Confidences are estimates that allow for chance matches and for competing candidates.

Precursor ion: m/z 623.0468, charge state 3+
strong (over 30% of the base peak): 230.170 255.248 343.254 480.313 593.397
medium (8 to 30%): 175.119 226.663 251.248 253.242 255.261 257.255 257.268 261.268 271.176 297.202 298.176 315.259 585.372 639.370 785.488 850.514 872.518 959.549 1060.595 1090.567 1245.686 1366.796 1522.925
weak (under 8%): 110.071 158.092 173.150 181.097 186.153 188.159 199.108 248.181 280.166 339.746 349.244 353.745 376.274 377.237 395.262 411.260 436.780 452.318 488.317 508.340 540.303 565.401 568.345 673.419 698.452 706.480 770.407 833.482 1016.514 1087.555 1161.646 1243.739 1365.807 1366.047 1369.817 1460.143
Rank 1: [TMT6plex]-IHLLTTSSSLPTVLR (confident, 99%)
Precursor error: +2.4 ppm
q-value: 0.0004
Protein: Fibrinogen gamma chain (A0A3Q2FUE5)
Protein's organism: Cyprinodon variegatus
Observed mass: 1866.119 Da
Fragment assignments: 175.119 -> y1, 488.317 -> y4, 585.372 -> y5, 698.452 -> y6, 785.488 -> y7, 872.518 -> y8, 959.549 -> y9, 1060.595 -> y10, 1161.646 -> y11, 343.254 -> b1, 480.313 -> b2, 593.397 -> b3, 297.202 -> b3^2+, 706.480 -> b4, 353.745 -> b4^2+, 158.092 -> y1-NH3, 271.176 -> y2-NH3, 568.345 -> y5-NH3, 395.262 -> b5-H2O^2+, 315.259 -> a1, 452.318 -> a2, 565.401 -> a3, 181.097 -> PT-H2O internal, 199.108 -> PT internal, 280.166 -> SLP-H2O internal, 298.176 -> SLP internal, 411.260 -> LPTV internal, 110.071 -> imm H, 230.170 -> tag ion

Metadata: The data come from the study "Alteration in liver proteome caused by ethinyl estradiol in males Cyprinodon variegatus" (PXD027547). In terms of species, the sample is from Cyprinodon variegatus. Experimental condition: run type: fraction series; material: liver; sex: male; TMT mix: 5 ethinyl estradiol 100 ng/L pools and 5 solvent control (DMSO) pools; time: 7 days exposure. The protease used was trypsin. MS instrument: LTQ Orbitrap Elite.